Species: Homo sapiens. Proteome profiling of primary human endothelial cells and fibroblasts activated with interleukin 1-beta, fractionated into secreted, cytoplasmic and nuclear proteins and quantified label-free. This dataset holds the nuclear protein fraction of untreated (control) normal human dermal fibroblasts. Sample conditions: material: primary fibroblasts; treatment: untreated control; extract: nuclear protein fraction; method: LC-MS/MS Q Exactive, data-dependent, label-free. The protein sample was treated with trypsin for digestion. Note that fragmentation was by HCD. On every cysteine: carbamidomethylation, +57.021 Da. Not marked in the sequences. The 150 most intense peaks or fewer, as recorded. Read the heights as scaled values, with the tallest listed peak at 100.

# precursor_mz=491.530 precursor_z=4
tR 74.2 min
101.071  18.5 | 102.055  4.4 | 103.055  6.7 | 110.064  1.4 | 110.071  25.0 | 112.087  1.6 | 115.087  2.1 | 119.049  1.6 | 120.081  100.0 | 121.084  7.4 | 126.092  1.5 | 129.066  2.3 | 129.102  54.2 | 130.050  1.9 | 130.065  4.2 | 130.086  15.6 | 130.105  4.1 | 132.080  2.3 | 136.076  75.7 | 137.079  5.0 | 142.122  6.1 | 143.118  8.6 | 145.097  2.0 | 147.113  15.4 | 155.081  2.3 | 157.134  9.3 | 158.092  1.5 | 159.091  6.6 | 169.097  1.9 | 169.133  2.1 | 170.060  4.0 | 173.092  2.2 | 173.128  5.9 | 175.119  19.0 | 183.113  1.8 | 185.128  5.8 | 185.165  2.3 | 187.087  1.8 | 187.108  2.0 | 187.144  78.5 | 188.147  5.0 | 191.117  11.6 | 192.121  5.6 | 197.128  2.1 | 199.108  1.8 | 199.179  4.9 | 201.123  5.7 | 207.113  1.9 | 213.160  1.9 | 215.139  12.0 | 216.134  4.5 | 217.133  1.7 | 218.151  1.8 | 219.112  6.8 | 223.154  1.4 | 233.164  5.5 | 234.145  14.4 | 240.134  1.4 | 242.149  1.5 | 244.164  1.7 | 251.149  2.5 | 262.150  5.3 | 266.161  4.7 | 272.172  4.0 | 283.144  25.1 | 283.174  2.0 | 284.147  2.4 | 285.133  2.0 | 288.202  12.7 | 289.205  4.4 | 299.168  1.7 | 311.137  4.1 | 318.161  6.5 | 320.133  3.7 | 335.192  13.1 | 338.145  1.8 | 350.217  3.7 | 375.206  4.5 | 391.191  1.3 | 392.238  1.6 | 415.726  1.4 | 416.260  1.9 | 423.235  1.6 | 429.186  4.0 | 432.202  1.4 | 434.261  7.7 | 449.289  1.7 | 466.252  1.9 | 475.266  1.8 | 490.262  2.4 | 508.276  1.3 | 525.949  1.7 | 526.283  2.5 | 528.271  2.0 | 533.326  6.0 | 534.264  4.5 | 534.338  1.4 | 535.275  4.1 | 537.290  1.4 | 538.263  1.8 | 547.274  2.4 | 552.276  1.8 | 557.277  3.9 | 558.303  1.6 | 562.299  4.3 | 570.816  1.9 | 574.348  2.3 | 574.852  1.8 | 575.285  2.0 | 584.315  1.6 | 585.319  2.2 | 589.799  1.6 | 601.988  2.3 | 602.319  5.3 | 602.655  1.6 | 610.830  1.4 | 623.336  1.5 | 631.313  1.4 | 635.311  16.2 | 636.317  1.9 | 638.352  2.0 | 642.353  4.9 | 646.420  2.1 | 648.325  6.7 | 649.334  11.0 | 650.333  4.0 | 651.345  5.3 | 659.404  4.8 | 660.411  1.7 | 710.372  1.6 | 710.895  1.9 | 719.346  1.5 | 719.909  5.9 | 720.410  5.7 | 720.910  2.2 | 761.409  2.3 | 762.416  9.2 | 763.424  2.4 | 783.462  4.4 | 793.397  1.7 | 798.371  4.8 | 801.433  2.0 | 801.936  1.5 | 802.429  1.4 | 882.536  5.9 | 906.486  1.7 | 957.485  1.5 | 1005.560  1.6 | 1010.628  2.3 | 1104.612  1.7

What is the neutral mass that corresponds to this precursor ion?
From (m/z − 1.00728) × 4 we get 1962.091 Da.

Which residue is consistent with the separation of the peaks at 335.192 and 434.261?
Here the gap is 99.069, a match for valine (V) with its residue mass of 99.068.

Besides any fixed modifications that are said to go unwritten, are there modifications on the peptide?
Modifications to report: none.

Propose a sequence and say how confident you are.
TLFYGSFHKVHIVVTSK - 90%

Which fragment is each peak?
- y1, 147.113
- y2, 234.145
- y3, 335.192
- y4, 434.261
- y5, 533.326
- y6, 646.420
- y7, 783.462
- y7^2, 392.238
- y8, 882.536
- y9, 1010.628
- y10^2, 574.348
- y13^2, 719.909
- y14^2, 801.433
- b2, 215.139
- y1-18, 129.102
- y1-17, 130.086
- y2-18, 216.134
- y3-17, 318.161
- y3-18^2, 159.091
- y13-18^2, 710.895
- b2-18, 197.128
- b7-18, 798.371
- a2, 187.144
- int. VT-28, 173.128
- int. VT-18, 183.113
- int. IV-28, 185.165
- int. VT, 201.123
- int. IV, 213.160
- int. HI-28, 223.154
- int. HI, 251.149
- int. HK, 266.161
- int. FY-28, 283.144
- int. FH, 285.133
- int. FY, 311.137
- int. VHI, 350.217
- int. GSFH, 429.186
- imm. H, 110.071
- imm. F, 120.081
- imm. Y, 136.076
- imm. F M+1, 121.084
- imm. Y M+1, 137.079
- a2 M+1, 188.147
- int. FY-28 M+1, 284.147
- y10^2 M+1, 574.852
- y13^2 M+1, 720.410
- y13^2 M+2, 720.910
- y14^2 M+1, 801.936

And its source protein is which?
Collagen alpha-1(XII) chain (COL12A1, Q99715), residues 2642 to 2658.

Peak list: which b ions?
b2.